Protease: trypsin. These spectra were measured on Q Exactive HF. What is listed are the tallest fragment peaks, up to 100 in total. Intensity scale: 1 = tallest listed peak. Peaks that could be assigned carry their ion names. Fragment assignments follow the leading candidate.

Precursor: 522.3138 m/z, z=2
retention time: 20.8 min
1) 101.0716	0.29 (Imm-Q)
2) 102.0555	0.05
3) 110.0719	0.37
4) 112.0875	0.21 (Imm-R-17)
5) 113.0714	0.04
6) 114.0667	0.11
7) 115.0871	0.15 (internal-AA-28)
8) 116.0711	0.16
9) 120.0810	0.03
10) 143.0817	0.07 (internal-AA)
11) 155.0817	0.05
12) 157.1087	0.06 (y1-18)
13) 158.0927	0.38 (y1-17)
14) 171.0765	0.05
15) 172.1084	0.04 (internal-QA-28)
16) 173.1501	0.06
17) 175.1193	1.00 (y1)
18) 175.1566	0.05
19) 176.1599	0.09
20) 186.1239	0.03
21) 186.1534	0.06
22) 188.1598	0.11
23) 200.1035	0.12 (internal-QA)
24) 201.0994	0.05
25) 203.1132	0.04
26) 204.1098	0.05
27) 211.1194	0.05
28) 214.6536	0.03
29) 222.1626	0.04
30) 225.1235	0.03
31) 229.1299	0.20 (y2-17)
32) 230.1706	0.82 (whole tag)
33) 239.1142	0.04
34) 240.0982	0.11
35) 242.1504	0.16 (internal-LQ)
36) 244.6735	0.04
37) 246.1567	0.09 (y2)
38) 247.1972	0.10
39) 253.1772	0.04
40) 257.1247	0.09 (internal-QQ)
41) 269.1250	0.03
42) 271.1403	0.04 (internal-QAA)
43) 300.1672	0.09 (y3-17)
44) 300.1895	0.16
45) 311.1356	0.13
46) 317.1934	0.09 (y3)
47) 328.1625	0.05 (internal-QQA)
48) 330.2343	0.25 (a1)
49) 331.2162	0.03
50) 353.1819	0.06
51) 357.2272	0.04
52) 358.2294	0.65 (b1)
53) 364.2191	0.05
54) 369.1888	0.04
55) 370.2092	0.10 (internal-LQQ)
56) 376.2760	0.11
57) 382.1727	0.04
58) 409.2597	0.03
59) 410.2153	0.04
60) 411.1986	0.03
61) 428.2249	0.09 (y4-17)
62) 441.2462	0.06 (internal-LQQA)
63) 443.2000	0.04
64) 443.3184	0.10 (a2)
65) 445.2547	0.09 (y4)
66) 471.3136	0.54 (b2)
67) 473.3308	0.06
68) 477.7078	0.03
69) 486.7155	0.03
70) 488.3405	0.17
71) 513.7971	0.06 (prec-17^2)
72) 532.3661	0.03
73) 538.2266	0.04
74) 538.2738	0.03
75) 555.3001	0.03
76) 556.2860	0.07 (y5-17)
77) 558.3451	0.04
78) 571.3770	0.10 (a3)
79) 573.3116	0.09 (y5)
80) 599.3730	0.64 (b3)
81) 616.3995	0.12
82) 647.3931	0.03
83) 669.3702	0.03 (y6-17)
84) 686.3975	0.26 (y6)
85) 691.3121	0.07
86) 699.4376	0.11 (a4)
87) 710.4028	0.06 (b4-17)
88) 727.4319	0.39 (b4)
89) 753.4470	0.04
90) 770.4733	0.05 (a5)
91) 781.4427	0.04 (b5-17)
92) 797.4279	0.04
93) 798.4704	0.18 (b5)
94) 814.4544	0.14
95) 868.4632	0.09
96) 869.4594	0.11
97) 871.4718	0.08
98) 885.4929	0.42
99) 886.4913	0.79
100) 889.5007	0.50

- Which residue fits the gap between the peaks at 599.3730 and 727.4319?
  The residue matching the gap of 128.0589 is glutamine (Q), residue mass 128.0586.

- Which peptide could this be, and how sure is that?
  (tmt)-QLQQAAR - almost certain

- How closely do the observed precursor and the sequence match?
  Referenced to the computed m/z of 522.3116, the error is +4.2 ppm.

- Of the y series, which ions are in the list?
  y1, y2, y3, y4, y5 and y6.